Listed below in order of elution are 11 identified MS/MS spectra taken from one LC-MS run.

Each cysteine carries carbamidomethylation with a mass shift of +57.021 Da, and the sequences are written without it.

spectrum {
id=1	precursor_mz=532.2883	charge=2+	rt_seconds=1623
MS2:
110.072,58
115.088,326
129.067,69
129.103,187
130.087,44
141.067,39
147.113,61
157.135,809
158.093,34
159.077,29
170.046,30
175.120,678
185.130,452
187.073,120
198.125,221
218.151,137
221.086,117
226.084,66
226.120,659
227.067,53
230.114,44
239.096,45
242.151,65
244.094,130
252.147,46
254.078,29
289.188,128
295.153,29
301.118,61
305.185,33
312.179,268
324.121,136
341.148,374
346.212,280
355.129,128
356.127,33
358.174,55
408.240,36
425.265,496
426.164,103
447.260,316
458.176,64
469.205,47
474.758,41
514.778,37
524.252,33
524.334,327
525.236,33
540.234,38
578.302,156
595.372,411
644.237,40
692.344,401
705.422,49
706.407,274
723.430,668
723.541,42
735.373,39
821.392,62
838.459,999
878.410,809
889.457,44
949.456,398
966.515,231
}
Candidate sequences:
1) PQDQAVLHR: 99%
Modified residues: none
Elemental formula: C45H74N16O14
Marked peaks: y7 at 838.459, y1 at 175.120, y6 at 723.430, b2 at 226.120, y3 at 425.265, y5 at 595.372, b3 at 341.148, y4 at 524.334, y6-NH3 at 706.407, y2 at 312.179, y8 at 966.515, a2 at 198.125, b3-NH3 at 324.121, internal-QD at 244.094, Imm-H at 110.072, b4 at 469.205, b8 at 889.457, y8-H2O²⁺ at 474.758, b7-NH3 at 735.373, y3-NH3 at 408.240, y1-NH3 at 158.093, y2-NH3 at 295.153

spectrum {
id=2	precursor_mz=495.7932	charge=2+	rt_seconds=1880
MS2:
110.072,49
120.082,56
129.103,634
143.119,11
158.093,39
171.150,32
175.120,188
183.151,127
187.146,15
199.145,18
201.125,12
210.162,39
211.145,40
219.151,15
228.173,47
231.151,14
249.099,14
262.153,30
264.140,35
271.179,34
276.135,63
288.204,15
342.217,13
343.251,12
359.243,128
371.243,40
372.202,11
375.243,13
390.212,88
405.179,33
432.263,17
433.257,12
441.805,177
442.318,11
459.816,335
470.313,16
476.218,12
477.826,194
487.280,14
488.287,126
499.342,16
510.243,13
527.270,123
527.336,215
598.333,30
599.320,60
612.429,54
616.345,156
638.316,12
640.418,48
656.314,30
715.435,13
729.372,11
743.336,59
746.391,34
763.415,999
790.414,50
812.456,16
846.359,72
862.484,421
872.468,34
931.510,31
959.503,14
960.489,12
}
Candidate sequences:
1) KVFQEALR: 99%
Modified residues: none
Elemental formula: C45H75N13O12
Marked peaks: y6 at 763.415, y7 at 862.484, y1 at 175.120, y5 at 616.345, y3 at 359.243, y4 at 488.287, internal-FQ at 276.135, y5-NH3 at 599.320, Imm-F at 120.082, b2 at 228.173, b2-NH3 at 211.145, b2-H2O at 210.162, y1-NH3 at 158.093, y2-NH3 at 271.179, y6-NH3 at 746.391, internal-FQE at 405.179, y5-H2O at 598.333, y2 at 288.204, p-NH3²⁺ at 487.280, y3-NH3 at 342.217, b3 at 375.243, internal-FQEA at 476.218

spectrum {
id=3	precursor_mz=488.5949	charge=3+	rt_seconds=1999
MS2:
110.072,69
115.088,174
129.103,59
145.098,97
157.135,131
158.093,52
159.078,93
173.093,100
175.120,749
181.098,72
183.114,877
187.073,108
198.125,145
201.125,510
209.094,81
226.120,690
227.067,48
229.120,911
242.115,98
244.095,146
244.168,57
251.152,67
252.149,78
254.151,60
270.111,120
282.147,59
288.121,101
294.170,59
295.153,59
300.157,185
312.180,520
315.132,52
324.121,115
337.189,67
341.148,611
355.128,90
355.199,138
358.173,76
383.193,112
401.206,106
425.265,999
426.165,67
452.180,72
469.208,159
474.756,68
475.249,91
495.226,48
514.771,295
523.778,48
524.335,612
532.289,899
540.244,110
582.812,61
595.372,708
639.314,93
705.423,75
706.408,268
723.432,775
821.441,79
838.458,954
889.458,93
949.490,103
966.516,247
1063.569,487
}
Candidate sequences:
1) LDATPQDQAVLHR: 99%
Modified residues: none
Elemental formula: C62H102N20O21
Marked peaks: y3 at 425.265, y7 at 838.458, b2 at 229.120, y9²⁺ at 532.289, y6 at 723.432, y1 at 175.120, y5 at 595.372, internal-PQ at 226.120, y4 at 524.335, internal-PQD at 341.148, y2 at 312.180, a2 at 201.125, y9 at 1063.569, y6-NH3 at 706.408, y8 at 966.516, b3 at 300.157, internal-PQDQ at 469.208, internal-QD at 244.095, internal-PQ-CO at 198.125, internal-DAT-H2O at 270.111, b4-H2O at 383.193, internal-PQDQA at 540.244, internal-DA at 187.073, b4 at 401.206, y8-NH3 at 949.490, internal-DAT at 288.121, internal-AT at 173.093, internal-AT-CO at 145.098, internal-PQDQAV at 639.314, internal-DA-CO at 159.078, y8-NH3²⁺ at 475.249, Imm-H at 110.072, y8-H2O²⁺ at 474.756, internal-LH at 251.152, y10²⁺ at 582.812, y2-NH3 at 295.153, y2-H2O at 294.170, b3-H2O at 282.147, y1-NH3 at 158.093, internal-DQA at 315.132, y9-NH3²⁺ at 523.778

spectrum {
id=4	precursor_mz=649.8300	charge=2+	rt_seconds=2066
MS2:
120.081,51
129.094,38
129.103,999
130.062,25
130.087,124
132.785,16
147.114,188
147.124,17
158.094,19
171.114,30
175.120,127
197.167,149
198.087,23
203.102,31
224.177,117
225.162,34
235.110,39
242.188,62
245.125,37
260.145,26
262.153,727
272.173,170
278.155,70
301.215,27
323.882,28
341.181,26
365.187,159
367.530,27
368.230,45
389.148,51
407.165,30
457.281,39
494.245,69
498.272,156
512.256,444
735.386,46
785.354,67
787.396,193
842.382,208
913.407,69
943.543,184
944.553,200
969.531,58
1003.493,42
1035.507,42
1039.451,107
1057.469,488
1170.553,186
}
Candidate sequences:
1) KLGSAGGTDFSMK: 99%
Modified residues: none
Elemental formula: C55H91N15O19S
Marked peaks: y1-H2O at 129.103, y11 at 1057.469, y4 at 512.256, y8 at 842.382, b9 at 787.396, y1 at 147.114, y12 at 1170.553, y3 at 365.187, y1-NH3 at 130.087, b2-H2O at 224.177, y11-H2O at 1039.451, y2 at 278.155, y9 at 913.407, y4-H2O at 494.245, y7 at 785.354, b2 at 242.188, Imm-F at 120.081, b4-H2O at 368.230, b11-H2O at 1003.493, internal-FS at 235.110, b5 at 457.281, b2-NH3 at 225.162, internal-LG at 171.114, y2-H2O at 260.145

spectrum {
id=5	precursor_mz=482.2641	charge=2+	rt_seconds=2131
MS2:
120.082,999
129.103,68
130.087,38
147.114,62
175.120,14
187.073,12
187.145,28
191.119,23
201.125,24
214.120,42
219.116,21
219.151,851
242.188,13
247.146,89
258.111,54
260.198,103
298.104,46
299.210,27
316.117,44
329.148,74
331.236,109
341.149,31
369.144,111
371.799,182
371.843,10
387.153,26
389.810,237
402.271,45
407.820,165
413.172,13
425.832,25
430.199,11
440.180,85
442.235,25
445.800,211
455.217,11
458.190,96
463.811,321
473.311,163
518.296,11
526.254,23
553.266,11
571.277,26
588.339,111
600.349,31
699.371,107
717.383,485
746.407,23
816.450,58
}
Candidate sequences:
1) FVEDAAALK: 99%
Modified residues: none
Elemental formula: C44H70N10O14
Marked peaks: Imm-F at 120.082, a2 at 219.151, y7 at 717.383, y5 at 473.311, y6 at 588.339, y3 at 331.236, y7-H2O at 699.371, y2 at 260.198, b2 at 247.146, internal-DAAA at 329.148, y1-H2O at 129.103, y1 at 147.114, y8 at 816.450, internal-DAA at 258.111, internal-EDA-H2O at 298.104, y4 at 402.271, internal-EDA at 316.117, internal-AAA at 214.120, y1-NH3 at 130.087, internal-EDAA at 387.153, y2-H2O at 242.188, internal-DA at 187.073

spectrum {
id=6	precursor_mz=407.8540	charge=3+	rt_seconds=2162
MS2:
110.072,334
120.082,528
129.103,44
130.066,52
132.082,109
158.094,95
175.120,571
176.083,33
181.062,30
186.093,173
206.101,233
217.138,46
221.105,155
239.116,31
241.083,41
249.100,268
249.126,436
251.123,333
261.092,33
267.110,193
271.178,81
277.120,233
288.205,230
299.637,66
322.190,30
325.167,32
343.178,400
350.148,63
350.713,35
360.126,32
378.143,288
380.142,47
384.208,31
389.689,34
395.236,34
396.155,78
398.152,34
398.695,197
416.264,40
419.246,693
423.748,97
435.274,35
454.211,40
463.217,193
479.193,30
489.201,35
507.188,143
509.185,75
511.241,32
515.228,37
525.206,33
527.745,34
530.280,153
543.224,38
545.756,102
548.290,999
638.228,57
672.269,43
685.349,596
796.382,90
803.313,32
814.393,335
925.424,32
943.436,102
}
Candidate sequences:
1) MFEEHEMIR: 99%
Modified residues: none
Elemental formula: C52H80N14O16S2
Marked peaks: y4 at 548.290, y3 at 419.246, y5 at 685.349, y1 at 175.120, Imm-F at 120.082, internal-FE-CO at 249.126, y5²⁺ at 343.178, y6 at 814.393, Imm-H at 110.072, a2 at 251.123, internal-EEH-H2O at 378.143, internal-EH-H2O at 249.100, internal-FE at 277.120, y2 at 288.205, y6-H2O²⁺ at 398.695, internal-EH at 267.110, y7-H2O²⁺ at 463.217, y4-H2O at 530.280, y7 at 943.436, y8²⁺ at 545.756, y1-NH3 at 158.094, y6-H2O at 796.382, y2-NH3 at 271.178, internal-EEH at 396.155, internal-HEM-H2O at 380.142, internal-FEEH at 543.224, internal-HEM at 398.152, internal-EM at 261.092, y7-H2O at 925.424, b6 at 803.313, internal-HEMI at 511.241, internal-EH-CO at 239.116

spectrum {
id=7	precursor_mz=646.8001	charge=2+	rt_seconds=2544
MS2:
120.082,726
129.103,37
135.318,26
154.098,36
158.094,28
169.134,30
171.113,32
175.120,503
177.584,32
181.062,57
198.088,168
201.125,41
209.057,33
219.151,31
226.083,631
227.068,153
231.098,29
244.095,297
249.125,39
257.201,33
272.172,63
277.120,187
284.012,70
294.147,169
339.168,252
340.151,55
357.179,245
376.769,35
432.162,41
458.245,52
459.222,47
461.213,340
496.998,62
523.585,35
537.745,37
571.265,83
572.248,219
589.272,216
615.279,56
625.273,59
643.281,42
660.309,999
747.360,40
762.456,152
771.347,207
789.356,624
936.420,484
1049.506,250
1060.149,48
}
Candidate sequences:
1) QDLFEAQGNDR: 99%
Modified residues: none
Elemental formula: C53H81N17O21
Marked peaks: y6 at 660.309, Imm-F at 120.082, b2-H2O at 226.083, y7 at 789.356, y1 at 175.120, y8 at 936.420, y4 at 461.213, b2 at 244.095, b3-H2O at 339.168, y9 at 1049.506, b3 at 357.179, y5-NH3 at 572.248, y5 at 589.272, y7-H2O at 771.347, internal-FE at 277.120, b2-NH3 at 227.068, y5-H2O at 571.265, b5-H2O at 615.279, b3-NH3 at 340.151, y6-NH3 at 643.281, internal-FE-CO at 249.125, y1-NH3 at 158.094

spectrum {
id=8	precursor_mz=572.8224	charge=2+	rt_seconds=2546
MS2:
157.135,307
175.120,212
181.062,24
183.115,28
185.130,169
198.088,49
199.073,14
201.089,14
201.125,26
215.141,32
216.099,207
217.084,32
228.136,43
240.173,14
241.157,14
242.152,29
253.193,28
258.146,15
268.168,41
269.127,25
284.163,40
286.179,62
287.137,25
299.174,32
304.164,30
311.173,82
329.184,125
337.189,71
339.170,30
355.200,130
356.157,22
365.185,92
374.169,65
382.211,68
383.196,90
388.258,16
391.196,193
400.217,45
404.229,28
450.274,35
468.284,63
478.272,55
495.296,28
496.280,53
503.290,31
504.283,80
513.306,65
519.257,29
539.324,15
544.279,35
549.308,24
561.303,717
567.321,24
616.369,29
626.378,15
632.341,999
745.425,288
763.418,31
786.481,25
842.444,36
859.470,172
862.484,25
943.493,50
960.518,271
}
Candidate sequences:
1) ALTNLAGISER: 99%
Modified residues: none
Elemental formula: C48H85N15O17
Marked peaks: y6 at 632.341, y5 at 561.303, a2 at 157.135, y7 at 745.425, y9 at 960.518, y1 at 175.120, internal-TN at 216.099, y3 at 391.196, y8 at 859.470, b2 at 185.130, internal-LTN at 329.184, b4-NH3 at 383.196, internal-LTN-H2O at 311.173, y4 at 504.283, b4-H2O at 382.211, b5 at 513.306, y3-NH3 at 374.169, b3 at 286.179, b5-NH3 at 496.280, y9-NH3 at 943.493, internal-TN-H2O at 198.088, internal-NL at 228.136, b3-H2O at 268.168, y8-NH3 at 842.444, y5-NH3 at 544.279, internal-SE at 217.084, internal-LT at 215.141, internal-NLA at 299.174, y2 at 304.164, internal-LAG at 242.152, internal-IS-H2O at 183.115, b5-H2O at 495.296, internal-IS at 201.125, y2-NH3 at 287.137, b6-NH3 at 567.321, internal-GIS at 258.146, internal-SE-H2O at 199.073

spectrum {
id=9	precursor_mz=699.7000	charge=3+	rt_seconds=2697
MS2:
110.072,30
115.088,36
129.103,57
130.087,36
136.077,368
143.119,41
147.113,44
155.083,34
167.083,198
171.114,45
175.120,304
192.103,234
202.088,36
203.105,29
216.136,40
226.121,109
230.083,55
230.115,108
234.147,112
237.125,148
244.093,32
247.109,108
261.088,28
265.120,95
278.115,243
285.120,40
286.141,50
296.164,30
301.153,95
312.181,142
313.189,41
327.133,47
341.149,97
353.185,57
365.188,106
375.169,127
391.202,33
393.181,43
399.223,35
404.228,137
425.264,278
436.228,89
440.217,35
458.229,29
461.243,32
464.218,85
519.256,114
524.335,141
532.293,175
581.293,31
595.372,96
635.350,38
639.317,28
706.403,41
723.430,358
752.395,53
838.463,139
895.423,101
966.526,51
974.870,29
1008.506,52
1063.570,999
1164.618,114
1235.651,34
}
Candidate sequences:
1) YTQALGLDATPQDQAVLHR: 99%
Modified residues: none
Elemental formula: C91H145N27O30
Marked peaks: y9 at 1063.570, Imm-Y at 136.077, y6 at 723.430, y1 at 175.120, y3 at 425.264, y9²⁺ at 532.293, a2 at 237.125, y2 at 312.181, y4 at 524.335, y7 at 838.463, b3-H2O at 375.169, y10 at 1164.618, internal-PQ at 226.121, internal-TQ at 230.115, b2-H2O at 247.109, a3 at 365.188, internal-PQD at 341.149, y5 at 595.372, internal-TQA at 301.153, b2 at 265.120, b4 at 464.218, y14-NH3²⁺ at 752.395, y8 at 966.526, internal-GLD at 286.141, internal-LG at 171.114, b3 at 393.181, y6-NH3 at 706.403, internal-QAL at 313.189, internal-LG-CO at 143.119, y11 at 1235.651, internal-QD at 244.093, Imm-H at 110.072, internal-PQDQAV at 639.317

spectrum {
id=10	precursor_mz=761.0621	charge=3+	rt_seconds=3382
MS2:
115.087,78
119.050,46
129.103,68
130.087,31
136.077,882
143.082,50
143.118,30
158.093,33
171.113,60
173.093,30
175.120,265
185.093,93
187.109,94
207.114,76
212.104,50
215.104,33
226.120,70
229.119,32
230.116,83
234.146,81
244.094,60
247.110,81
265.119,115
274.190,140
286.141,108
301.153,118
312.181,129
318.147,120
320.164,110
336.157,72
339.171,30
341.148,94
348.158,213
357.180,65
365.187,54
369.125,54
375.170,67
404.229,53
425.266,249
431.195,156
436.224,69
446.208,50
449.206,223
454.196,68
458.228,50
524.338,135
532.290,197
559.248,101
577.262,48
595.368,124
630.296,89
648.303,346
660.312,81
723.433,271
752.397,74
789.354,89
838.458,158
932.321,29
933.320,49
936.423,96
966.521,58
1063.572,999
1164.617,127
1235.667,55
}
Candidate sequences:
1) (ac)-AAYTQALGLDATPQDQAVLHR: 99%
Modified residues: acetylation on the N-terminus
Elemental formula: C99H157N29O33
Marked peaks: y9 at 1063.572, Imm-Y at 136.077, b6 at 648.303, y6 at 723.433, y1 at 175.120, y3 at 425.266, b4 at 449.206, b3 at 348.158, y9²⁺ at 532.290, y7 at 838.458, b4-H2O at 431.195, y4 at 524.338, y2 at 312.181, y10 at 1164.617, y5 at 595.368, internal-AYT-H2O at 318.147, internal-TQA at 301.153, internal-YT at 265.119, a3 at 320.164, internal-GLD at 286.141, b5-H2O at 559.248, internal-PQD at 341.148, b2 at 185.093, b6-H2O at 630.296, internal-TQ at 230.116, internal-YT-H2O at 247.110, y14-NH3²⁺ at 752.397, internal-AYT at 336.157, internal-PQ at 226.120, internal-GLDA at 357.180, internal-QD at 244.094, internal-LG at 171.113, y8 at 966.521, y11 at 1235.667, internal-TQ-H2O at 212.104, b5 at 577.262, y1-NH3 at 158.093, internal-LD at 229.119, internal-LG-CO at 143.118, internal-AT at 173.093

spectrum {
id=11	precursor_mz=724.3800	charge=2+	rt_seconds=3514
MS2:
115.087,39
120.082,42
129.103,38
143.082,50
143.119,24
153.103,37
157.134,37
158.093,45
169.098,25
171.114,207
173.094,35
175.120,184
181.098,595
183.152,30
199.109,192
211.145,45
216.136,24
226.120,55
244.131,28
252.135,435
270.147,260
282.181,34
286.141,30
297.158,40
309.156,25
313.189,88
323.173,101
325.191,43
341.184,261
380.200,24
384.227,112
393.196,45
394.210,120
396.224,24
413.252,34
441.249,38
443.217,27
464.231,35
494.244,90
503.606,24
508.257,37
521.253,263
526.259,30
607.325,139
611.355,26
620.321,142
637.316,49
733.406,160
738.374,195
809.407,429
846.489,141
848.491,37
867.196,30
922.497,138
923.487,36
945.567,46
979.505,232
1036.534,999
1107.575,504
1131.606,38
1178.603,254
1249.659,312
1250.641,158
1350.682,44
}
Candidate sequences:
1) (ac)-RAAAGGLAMLTSMR: 99%
Modified residues: acetylation on the N-terminus
Elemental formula: C59H106N20O18S2
Marked peaks: y10 at 1036.534, y11 at 1107.575, y7 at 809.407, y13 at 1249.659, y12 at 1178.603, y9 at 979.505, internal-GL at 171.114, y6 at 738.374, y1 at 175.120, y5 at 607.325, y8 at 922.497, y4 at 494.244, internal-AA at 143.082, b13²⁺ at 637.316, y1-NH3 at 158.093, y3 at 393.196, internal-AA-CO at 115.087, b6-H2O at 508.257, internal-GL-CO at 143.119

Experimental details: The sample under study is from Homo sapiens. These are HCD spectra.